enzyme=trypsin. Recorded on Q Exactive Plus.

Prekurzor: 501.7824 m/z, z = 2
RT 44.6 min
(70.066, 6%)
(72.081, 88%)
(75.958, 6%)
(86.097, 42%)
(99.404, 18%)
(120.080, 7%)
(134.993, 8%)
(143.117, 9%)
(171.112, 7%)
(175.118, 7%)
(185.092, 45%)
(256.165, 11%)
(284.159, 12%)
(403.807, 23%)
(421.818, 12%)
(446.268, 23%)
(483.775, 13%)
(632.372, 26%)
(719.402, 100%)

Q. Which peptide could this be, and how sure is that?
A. [Acetyl]-AAVSSVASLR, 0.99

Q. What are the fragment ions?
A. 719.40 -> y7 | 72.08 -> imm V | 185.09 -> b2 | 86.10 -> imm L/I | 632.37 -> y6 | 446.27 -> y4 | 284.16 -> b3 | 256.17 -> a3 | 143.12 -> AV-CO internal | 175.12 -> y1 | 171.11 -> AV internal